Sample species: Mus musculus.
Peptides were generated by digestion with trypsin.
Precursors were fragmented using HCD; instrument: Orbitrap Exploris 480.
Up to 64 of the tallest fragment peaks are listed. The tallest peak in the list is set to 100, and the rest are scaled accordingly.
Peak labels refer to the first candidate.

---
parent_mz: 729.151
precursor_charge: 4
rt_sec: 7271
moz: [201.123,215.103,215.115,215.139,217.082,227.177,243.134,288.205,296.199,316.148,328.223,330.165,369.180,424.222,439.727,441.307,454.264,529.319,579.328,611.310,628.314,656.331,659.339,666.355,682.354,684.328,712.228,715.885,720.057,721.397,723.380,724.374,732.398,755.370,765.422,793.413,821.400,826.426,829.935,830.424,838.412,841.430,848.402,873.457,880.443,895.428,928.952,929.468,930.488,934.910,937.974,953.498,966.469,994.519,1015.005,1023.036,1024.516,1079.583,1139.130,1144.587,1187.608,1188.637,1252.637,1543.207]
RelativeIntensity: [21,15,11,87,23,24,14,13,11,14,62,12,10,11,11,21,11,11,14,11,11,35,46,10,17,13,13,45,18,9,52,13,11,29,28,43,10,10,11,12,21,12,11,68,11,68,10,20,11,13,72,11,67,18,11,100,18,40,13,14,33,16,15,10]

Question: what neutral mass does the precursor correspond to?
Using (m/z − 1.00728) × 4, the mass is 2912.575 Da.

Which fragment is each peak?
{"215.139": "b2", "217.082": "SE internal", "227.177": "LL internal", "243.134": "EL internal", "328.223": "b3", "330.165": "SEL internal", "441.307": "b4", "659.339": "y12 2+", "682.354": "y19 3+", "715.885": "y13 2+", "720.057": "y20 3+", "765.422": "y14 2+", "793.413": "y7", "829.935": "y15 2+", "873.457": "y16 2+", "929.468": "y17-NH3 2+", "937.974": "y17 2+", "994.519": "y18 2+", "1023.036": "y19 2+", "1079.583": "y20 2+", "1187.608": "y22 2+"}

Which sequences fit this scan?
TLLLVSELGLESEVLPVRGDHPAAQNR, 99%

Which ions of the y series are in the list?
y7, y12, y13, y14, y15, y16, y17, y18, y19, y20 and y22.

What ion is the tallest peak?
The ion y19 2+ accounts for m/z 1023.036: the last 19 residues (GLESEVLPVRGDHPAAQNR), charge 2+.

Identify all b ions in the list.
b2, b3 and b4.

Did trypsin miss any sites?
Missed sites: 1, after R18.